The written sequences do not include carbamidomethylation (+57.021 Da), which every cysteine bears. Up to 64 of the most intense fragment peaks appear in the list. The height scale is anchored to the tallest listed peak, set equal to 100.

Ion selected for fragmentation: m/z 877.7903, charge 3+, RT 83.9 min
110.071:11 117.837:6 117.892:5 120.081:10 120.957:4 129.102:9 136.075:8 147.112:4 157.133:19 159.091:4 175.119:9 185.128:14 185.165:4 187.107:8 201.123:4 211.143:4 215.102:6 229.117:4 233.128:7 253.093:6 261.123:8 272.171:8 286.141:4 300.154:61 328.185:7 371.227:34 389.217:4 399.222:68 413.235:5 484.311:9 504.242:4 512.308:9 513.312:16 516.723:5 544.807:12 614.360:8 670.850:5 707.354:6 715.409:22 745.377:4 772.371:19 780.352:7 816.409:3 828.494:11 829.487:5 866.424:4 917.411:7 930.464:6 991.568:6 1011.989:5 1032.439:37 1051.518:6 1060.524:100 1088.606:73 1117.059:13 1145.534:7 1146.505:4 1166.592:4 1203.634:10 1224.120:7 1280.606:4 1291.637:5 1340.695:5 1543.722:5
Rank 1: ALDVIPYKDFEHDPYLTTPIQR
Chance of being right: 99%
Chemical formula: C122H183N29O36
Calculated mass: 2630.3381 Da
Precursor mass error: +4.2 ppm
Share of listed intensity explained: 84%
Cleavages seen: 16 of 21
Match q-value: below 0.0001
Protein match: riboflavin kinase (AXG93_2839s1320, A0A176VGX9)
Location: 367-388
Protein's organism: Marchantia polymorpha
Residues whose order the peaks leave open: A1-L2, D9-E11, P19-Q21
Annotation: 175.119 y1; 513.312 y4; 614.360 y5; 715.409 y6; 828.494 y7; 991.568 y8; 1088.606 y9; 544.807 y9^2+; 1203.634 y10; 1340.695 y11; 670.850 y11^2+; 866.424 y14^2+; 930.464 y15^2+; 1011.989 y16^2+; 1060.524 y17^2+; 1117.059 y18^2+; 1166.592 y19^2+; 1224.120 y20^2+; 816.409 y20^3+; 185.128 b2; 300.154 b3; 399.222 b4; 512.308 b5; 1291.637 b11; 1543.722 b13; 772.371 b13^2+; 1051.518 b18-NH3^2+; 157.133 a2; 371.227 a4; 484.311 a5; 187.107 int(DV-CO); 201.123 int(LD-CO); 211.143 int(IP); 215.102 int(DV); 229.117 int(LD); 233.128 int(PY-CO); 253.093 int(HD); 261.123 int(PY); 328.185 int(LDV); 389.217 int(PYK); 504.242 int(PYKD); 780.352 int(PYKDFE); 110.071 imm. H; 120.081 imm. F; 136.075 imm. Y

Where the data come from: Organism(s): Marchantia polymorpha. Experimental condition: run type: fraction series; material: thallus with rhizoids; pooled conditions: Tak-1, Tak-2, Mpfer-1, Mpmri-1; extract: strong cation exchange fractionation; fraction: SCX fraction 8. For digestion, trypsin was used. The spectra come from Q Exactive Plus, and fragmentation was by HCD.